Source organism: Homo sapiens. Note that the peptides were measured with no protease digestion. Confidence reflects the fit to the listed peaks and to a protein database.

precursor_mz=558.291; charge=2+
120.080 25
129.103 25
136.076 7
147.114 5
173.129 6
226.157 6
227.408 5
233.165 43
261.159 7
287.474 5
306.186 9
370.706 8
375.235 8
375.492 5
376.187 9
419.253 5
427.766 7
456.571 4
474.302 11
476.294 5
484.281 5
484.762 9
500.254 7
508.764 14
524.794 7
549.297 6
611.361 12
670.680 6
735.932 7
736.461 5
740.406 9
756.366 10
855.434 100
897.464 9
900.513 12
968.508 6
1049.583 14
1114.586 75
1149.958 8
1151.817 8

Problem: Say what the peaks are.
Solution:
  120.080 F immonium
  233.165 a2+
  261.159 b2+
  306.186 y5++
  370.706 y6++
  375.235 y3+
  376.187 b3+
  474.302 y4+
  484.762 y8++
  549.297 precursor-H2O++
  611.361 y5+
  740.406 y6+
  855.434 y7+
  968.508 y8+

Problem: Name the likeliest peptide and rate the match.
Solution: FIDEHVTRV, near certain, 99%

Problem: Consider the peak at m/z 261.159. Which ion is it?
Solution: The annotation at m/z 261.159 is b2+, which stands for the first 2 residues (FI), charge 1+.